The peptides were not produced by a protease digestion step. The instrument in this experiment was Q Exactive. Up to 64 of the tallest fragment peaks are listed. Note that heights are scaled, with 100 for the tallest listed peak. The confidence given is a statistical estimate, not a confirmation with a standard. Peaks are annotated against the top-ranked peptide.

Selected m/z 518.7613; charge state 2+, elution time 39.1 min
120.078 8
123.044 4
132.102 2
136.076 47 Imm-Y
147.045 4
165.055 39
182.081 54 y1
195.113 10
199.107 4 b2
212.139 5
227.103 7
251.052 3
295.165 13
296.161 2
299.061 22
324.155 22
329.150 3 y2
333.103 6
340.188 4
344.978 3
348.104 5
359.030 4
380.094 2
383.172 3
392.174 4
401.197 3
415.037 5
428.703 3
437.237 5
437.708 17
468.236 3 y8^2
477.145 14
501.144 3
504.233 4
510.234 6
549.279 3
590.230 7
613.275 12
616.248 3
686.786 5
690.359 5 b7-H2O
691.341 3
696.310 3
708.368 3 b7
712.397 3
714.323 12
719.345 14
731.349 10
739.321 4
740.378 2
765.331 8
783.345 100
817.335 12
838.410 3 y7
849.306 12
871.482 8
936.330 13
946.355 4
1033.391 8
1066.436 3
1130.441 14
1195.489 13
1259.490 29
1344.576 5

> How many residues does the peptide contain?
Peptide length = 9 residues.

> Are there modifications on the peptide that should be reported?
No, none.

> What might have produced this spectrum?
TPLAHSTFY (98%)

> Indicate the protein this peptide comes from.
Transcription factor HIVEP2 (HIVEP2, P31629), residues 2402 to 2410.

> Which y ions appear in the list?
y1, y2, y7 and y8.

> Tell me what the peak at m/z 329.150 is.
m/z 329.150 is assigned as y2, that is, the last 2 residues (FY), charge 1+.

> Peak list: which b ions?
b2 and b7.